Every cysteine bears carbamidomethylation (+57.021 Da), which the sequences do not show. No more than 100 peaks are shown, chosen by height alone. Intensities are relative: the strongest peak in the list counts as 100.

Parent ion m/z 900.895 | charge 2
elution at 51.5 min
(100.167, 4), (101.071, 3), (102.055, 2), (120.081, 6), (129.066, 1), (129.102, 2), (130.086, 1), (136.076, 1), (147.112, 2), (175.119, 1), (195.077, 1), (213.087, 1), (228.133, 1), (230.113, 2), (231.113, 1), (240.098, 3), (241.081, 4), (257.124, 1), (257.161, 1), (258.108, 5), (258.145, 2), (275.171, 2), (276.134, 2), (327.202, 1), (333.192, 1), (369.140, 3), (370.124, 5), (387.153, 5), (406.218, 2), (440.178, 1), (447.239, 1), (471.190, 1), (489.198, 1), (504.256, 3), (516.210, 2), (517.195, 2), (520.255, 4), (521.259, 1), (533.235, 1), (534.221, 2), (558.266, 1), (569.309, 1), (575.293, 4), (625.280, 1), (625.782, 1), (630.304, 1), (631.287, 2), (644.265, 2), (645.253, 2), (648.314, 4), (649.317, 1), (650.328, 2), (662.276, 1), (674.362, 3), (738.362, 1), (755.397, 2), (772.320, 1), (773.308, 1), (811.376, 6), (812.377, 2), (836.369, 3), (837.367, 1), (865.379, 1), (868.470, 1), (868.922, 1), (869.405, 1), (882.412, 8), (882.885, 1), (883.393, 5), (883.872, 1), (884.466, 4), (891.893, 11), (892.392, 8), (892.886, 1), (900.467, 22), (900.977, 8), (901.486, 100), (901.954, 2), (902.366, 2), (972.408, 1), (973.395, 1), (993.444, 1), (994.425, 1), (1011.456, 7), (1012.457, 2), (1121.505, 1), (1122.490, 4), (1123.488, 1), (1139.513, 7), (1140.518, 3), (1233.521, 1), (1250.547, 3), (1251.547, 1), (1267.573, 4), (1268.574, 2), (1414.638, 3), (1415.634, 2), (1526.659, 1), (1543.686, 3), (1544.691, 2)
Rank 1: QEEFQQEAYQNMQK
Assignment confidence: firm
PTMs: none; Formula: C76H113N21O28S; Theoretical neutral mass: 1799.7785 Da; Cleavages seen: 11 of 13; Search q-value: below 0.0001; From protein: OmpH family outer membrane protein (DWX27_18275, A0AAQ0RRN4); Species: Bacteroides intestinalis; Neutral mass: 1799.775 Da
Peak annotations:
891.893  prec-18^2
892.392  prec-18^2 isotope
882.412  y7
1011.456  y8
1139.513  y9
811.376  y6
120.081  immonium F
387.153  b3
258.108  b2
370.124  b3-17
520.255  y4
1267.573  y10
648.314  y5
1122.490  y9-17
241.081  b2-17
1414.638  y11
1250.547  y10-17
369.140  b3-18
1140.518  y9 isotope
240.098  b2-18
1543.686  y12
101.071  a1
517.195  b4-17
276.134  internal-FQ
1012.457  y8 isotope
147.112  y1
230.113  a2
275.171  y2
1415.634  y11 isotope
516.210  b4-18
129.102  y1-18
1544.691  y12 isotope
258.145  y2-17
1268.574  y10 isotope
644.265  b5-18
631.287  y5-17
102.055  immonium E
534.221  b4
645.253  b5-17
812.377  y6 isotope
1251.547  y10-17 isotope
773.308  b6-17
892.886  prec-18^2 2nd isotope
662.276  b5
257.161  y2-18
1123.488  y9-17 isotope
865.379  y7-17
625.280  y10-18^2
257.124  internal-QQ
772.320  b6-18
972.408  b8-18
973.395  b8-17
130.086  y1-17
994.425  y8-17
649.317  y5 isotope
993.444  y8-18
1121.505  y9-18
136.076  immonium Y
625.782  y10-18^2 isotope
533.235  internal-EFQQ
1526.659  y12-17
521.259  y4 isotope

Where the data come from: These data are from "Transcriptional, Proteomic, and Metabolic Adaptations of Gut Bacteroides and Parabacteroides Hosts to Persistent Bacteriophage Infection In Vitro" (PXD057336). The digesting enzyme was trypsin. Data were collected with HCD fragmentation on Orbitrap Exploris 480.